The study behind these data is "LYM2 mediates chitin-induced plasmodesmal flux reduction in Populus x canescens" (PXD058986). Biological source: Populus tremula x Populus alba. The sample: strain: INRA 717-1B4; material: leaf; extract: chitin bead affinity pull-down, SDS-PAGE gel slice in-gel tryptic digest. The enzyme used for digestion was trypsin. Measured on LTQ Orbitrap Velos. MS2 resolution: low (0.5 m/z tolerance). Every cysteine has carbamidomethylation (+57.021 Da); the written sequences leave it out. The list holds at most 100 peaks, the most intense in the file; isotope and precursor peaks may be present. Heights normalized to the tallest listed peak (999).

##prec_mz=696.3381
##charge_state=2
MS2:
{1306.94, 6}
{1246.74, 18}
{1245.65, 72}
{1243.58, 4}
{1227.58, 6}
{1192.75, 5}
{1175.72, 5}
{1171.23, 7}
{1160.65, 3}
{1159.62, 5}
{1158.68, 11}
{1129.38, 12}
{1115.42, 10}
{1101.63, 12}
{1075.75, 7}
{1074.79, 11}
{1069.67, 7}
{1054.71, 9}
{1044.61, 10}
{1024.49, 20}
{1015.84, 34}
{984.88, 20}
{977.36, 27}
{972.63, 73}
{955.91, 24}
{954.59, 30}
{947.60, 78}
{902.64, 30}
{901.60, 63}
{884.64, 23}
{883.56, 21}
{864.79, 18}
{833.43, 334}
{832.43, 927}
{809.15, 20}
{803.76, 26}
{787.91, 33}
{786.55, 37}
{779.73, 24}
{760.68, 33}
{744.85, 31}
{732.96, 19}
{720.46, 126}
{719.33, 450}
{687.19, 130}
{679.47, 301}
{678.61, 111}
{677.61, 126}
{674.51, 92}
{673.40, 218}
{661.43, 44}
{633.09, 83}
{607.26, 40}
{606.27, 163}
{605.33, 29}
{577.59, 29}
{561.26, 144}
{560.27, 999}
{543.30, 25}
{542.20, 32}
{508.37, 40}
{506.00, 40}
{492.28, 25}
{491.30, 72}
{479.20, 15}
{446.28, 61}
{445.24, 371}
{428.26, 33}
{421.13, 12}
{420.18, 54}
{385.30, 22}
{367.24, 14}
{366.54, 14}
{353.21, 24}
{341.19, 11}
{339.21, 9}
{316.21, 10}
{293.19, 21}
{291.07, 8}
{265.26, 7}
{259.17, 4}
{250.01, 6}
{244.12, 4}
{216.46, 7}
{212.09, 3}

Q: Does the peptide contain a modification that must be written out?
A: Yes. To be listed: formylation on the N-terminus.

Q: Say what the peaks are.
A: 445.24 -> y4 | 560.27 -> y5 | 673.40 -> y6 | 786.55 -> y7 | 901.60 -> y8 | 972.63 -> y9 | 633.09 -> y11++ | 420.18 -> b3 | 491.30 -> b4 | 606.27 -> b5 | 719.33 -> b6 | 832.43 -> b7 | 947.60 -> b8 | 1245.65 -> b11 | 428.26 -> y4-NH3 | 883.56 -> y8-H2O | 954.59 -> y9-H2O | 687.19 -> precursor-H2O++ | 421.13 -> b3 isotope | 446.28 -> y4 isotope | 492.28 -> b4 isotope | 561.26 -> y5 isotope | 607.26 -> b5 isotope | 674.51 -> y6 isotope | 720.46 -> b6 isotope | 833.43 -> b7 isotope | 902.64 -> y8 isotope | 1246.74 -> b11 isotope

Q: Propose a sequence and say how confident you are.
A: [Formyl]-VYEADLLDPNSK [90%]

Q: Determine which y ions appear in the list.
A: y4, y5, y6, y7, y8, y9 and y11.

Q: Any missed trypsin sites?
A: No missed cleavages.

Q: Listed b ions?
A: b3, b4, b5, b6, b7, b8 and b11.

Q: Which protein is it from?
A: BURP domain-containing protein (POPTR_010G040900, A0A2K1YNM1, Populus trichocarpa), residues 569 to 580; it is shared, with other genes numbering 7.